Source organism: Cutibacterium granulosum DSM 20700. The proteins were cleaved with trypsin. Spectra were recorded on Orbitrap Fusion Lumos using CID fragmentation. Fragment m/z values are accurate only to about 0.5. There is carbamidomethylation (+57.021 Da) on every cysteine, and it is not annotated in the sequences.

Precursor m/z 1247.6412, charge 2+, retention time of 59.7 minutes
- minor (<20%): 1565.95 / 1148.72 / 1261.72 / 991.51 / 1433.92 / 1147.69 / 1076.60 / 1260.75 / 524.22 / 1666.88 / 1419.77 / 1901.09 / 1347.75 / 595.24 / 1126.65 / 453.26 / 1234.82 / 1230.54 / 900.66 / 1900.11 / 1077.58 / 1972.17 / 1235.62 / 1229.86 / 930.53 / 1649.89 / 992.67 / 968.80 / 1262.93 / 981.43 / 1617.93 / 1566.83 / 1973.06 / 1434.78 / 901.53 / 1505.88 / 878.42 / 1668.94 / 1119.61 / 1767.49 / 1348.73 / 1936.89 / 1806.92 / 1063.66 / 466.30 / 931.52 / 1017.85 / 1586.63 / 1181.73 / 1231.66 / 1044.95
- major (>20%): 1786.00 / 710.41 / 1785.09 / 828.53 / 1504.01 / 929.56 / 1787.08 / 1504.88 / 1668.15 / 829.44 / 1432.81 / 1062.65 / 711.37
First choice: MIHAAADPAIAGDIAFTPGVVEATR
Certainty: secure, 99%
Error: -0.3 ppm
Bonds covered: 13 of 24
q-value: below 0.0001
Source protein: Precorrin-8X methylmutase (cobH, U1F8L2)
Neutral mass: 2493.268 Da
Fragment ions: 710.41 b7, 1785.09 y18, 828.53 y8, 1504.01 y15, 929.56 y9, 1504.88 y15 isotope, 829.44 y8 isotope, 1432.81 y14, 1062.65 b11, 711.37 b7 isotope, 1565.95 b16, 991.51 b10, 1433.92 y14 isotope, 1147.69 y11, 1076.60 y10, 1260.75 y12, 524.22 b5, 1666.88 b17, 1901.09 y19 isotope, 1347.75 b14, 595.24 b6, 453.26 b4, 1900.11 y19, 1077.58 y10 isotope, 930.53 y9 isotope, 992.67 b10 isotope, 1566.83 b16 isotope, 878.42 b9, 1119.61 b12, 1348.73 b14 isotope, 1063.66 b11 isotope